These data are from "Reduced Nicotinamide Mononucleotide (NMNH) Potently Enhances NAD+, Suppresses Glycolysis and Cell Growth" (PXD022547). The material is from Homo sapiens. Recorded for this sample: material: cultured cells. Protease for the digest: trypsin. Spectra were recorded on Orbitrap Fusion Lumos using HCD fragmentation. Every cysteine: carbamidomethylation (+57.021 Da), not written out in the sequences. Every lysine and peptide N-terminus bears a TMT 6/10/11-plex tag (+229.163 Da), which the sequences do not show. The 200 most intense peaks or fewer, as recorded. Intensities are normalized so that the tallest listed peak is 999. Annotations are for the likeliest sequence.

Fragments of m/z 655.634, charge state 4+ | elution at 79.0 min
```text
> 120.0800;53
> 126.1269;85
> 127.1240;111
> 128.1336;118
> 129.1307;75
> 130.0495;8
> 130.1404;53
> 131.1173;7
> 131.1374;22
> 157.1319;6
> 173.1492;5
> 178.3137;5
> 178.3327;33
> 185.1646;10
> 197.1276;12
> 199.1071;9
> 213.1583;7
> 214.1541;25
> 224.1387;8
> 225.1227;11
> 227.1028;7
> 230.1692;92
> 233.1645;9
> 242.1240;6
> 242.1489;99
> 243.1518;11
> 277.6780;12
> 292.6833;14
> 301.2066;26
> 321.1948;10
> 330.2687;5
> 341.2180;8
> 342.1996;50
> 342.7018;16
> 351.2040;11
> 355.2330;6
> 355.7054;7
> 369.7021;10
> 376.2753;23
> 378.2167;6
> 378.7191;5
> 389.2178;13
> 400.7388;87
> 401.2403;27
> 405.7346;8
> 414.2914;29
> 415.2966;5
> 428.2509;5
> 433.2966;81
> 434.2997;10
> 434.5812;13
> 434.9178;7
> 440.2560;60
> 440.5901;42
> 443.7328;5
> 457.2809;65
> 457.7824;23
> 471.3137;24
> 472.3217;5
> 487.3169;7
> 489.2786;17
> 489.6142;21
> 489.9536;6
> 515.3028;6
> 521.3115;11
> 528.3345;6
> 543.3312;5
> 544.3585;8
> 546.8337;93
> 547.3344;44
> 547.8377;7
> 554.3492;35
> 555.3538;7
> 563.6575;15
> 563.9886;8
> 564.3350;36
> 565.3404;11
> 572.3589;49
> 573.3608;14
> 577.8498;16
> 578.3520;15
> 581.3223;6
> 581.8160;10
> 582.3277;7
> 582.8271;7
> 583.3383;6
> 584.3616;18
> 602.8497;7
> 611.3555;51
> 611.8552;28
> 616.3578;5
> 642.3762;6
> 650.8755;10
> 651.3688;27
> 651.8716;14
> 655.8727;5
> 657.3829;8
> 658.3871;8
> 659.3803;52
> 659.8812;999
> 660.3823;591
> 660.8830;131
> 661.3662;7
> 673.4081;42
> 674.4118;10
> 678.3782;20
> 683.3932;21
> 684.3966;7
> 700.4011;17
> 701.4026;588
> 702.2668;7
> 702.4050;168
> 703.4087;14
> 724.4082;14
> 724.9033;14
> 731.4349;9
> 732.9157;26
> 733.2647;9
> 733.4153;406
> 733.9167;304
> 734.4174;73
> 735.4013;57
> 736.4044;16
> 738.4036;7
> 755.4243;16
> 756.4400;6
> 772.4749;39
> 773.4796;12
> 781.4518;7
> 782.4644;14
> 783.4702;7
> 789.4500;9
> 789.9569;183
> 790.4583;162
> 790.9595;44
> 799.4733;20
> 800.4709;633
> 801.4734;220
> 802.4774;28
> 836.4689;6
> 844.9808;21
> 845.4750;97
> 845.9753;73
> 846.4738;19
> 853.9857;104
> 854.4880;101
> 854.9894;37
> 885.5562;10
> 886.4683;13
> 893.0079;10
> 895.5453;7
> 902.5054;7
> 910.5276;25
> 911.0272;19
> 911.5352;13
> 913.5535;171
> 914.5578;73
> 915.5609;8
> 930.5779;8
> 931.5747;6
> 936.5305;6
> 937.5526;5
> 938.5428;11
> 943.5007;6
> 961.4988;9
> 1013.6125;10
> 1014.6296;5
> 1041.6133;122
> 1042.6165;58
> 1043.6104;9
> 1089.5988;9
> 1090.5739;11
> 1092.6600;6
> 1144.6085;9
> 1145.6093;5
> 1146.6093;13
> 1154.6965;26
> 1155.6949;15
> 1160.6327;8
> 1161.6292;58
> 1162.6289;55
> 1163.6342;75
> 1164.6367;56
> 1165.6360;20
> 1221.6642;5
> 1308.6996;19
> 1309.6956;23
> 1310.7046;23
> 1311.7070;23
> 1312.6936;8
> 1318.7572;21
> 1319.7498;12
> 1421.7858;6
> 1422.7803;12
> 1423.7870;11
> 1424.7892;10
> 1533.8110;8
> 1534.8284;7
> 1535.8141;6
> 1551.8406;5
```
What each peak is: 376.28 = y1+ +K, 433.30 = y2+ +G, 564.34 = y3+ +M, 678.38 = y4+ +N, 735.40 = y5+ +G, 1092.66 = y6+ +K, 546.83 = y6++, 611.36 = y7++ +E, 1318.76 = y8+ +P, 659.88 = y8++, 440.26 = y8+++, 733.42 = y9++ +F, 489.28 = y9+++, 789.96 = y10++ +L, 853.99 = y11++ +Q, 910.53 = y12++ +I, 683.39 = y14+++ +EV, 301.21 = b1+ +A, 414.29 = b2+ +L, 471.31 = b3+ +G, 572.36 = b4+ +T, 701.40 = b5+ +E, 800.47 = b6+ +V, 913.55 = b7+ +I, 1041.61 = b8+ +Q, 1154.70 = b9+ +L, 650.88 = y8-H2O++, 724.41 = y9-H2O++, 844.98 = y11-H2O++, 845.48 = y11-NH3++, 554.35 = b4-H2O+, 782.46 = b6-H2O+, 895.55 = b7-H2O+, 673.41 = a5+, 772.47 = a6+, 885.56 = a7+, 1013.61 = a8+, 185.16 = internal VI-CO, 199.11 = internal PE-CO, 213.16 = internal VI, 214.15 = internal IQ-CO, 227.10 = internal PE, 242.15 = internal IQ, 341.22 = internal VIQ, 342.20 = internal EVI, 355.23 = internal IQL, 389.22 = internal QLF, 584.36 = internal PEK, 755.42 = internal PEKGN, 886.47 = internal PEKGNM, 120.08 = immonium F, 230.17 = intact tag, 126.13 = tag reporter, 127.12 = tag reporter, 128.13 = tag reporter, 129.13 = tag reporter, 130.14 = tag reporter, 131.14 = tag reporter, 243.15 = internal IQ iso1, 415.30 = b2+ iso1, 434.30 = y2+ iso1, 440.59 = y8+++ iso1, 472.32 = b3+ iso1, 489.61 = y9+++ iso1, 547.33 = y6++ iso1, 547.84 = y6++ iso2, 555.35 = b4-H2O+ iso1, 565.34 = y3+ iso1, 573.36 = b4+ iso1, 611.86 = y7++ iso1, 660.38 = y8++ iso1, 660.88 = y8++ iso2, 674.41 = a5+ iso1, 702.41 = b5+ iso1, 703.41 = b5+ iso2, 724.90 = y9-H2O++ iso1, 733.92 = y9++ iso1, 734.42 = y9++ iso2, 736.40 = y5+ iso1, 773.48 = a6+ iso1, 783.47 = b6-H2O+ iso1, 790.46 = y10++ iso1, 790.96 = y10++ iso2, 801.47 = b6+ iso1, 802.48 = b6+ iso2, 845.98 = y11-NH3++ iso1, 846.47 = y11-NH3++ iso2, 854.49 = y11++ iso1, 854.99 = y11++ iso2, 911.03 = y12++ iso1, 911.54 = y12++ iso2, 914.56 = b7+ iso1, 915.56 = b7+ iso2, 1042.62 = b8+ iso1, 1155.69 = b9+ iso1, 1319.75 = y8+ iso1
First choice: ALGTEVIQLFPEKGNMGK
Posterior probability: 0.99
PTMs: only the fixed ones | Elemental formula: C110[13C]12H202N25[15N]3O32S | Calculated mass: 2618.5074 Da | Intensity explained: 84% | From protein: Apoptosis-inducing factor 1, mitochondrial (AIFM1, O95831) | Location: 325-342 | Organism: Homo sapiens | Observed mass: 2618.507 Da | Residues the ladder does not order: none